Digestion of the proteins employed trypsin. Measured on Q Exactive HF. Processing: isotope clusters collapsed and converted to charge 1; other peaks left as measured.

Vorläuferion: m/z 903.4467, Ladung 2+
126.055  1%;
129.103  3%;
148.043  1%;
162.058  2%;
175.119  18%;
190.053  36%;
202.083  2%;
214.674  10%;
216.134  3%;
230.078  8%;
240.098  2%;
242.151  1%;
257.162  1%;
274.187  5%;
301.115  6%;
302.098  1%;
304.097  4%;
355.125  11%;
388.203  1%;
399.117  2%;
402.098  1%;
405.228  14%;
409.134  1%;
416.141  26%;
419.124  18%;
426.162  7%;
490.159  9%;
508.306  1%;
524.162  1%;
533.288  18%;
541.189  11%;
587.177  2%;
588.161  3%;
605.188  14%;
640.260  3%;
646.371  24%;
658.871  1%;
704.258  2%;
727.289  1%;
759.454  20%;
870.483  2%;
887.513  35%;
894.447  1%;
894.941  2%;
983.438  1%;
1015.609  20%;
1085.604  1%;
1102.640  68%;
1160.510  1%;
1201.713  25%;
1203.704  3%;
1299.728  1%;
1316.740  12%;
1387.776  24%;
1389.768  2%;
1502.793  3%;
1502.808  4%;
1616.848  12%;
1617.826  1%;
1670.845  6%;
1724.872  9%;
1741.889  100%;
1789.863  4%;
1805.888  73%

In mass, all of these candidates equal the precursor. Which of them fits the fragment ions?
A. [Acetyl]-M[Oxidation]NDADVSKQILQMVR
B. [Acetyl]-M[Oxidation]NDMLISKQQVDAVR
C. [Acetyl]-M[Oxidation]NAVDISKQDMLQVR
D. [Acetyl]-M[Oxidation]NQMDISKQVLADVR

The answer is A. The number of matched b and y ions is 22 for A, 8 for B, 8 for C and 8 for D.

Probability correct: 0.99
Fragment assignments: precursor (1805.888), y9 (1102.640), b1 (190.053), y7 (887.513), int. NDAD (416.141), y10 (1201.713), y12 (1387.776), y5 (646.371), y6 (759.454), y8 (1015.609), b3 (419.124), y4 (533.288), y1 (175.119), y3 (405.228), b5 (605.188), y14 (1616.848), y11 (1316.740), b3-CH4SO (355.125), b5-CH4SO (541.189), b4 (490.159), int. ND (230.078), b4-CH4SO (426.162), int. NDA (301.115), y2 (274.187), b2 (304.097), int. SK (216.134), b5-NH3 (588.161), y13 (1502.793), b6-CH4SO (640.260), b2-CH4SO (240.098), b6 (704.258), y7-NH3 (870.483), b5-H2O (587.177), precursor-NH3++ (894.941), a1 (162.058), int. ND-CO (202.083), y11++ (658.871), int. QI (242.151), b3-NH3 (402.098), y9-NH3 (1085.604), b7-CH4SO (727.289), precursor-H2O++ (894.447), y2-NH3 (257.162), y3-NH3 (388.203), int. DAD (302.098), y8++ (508.306), b9-CH4SO (983.438)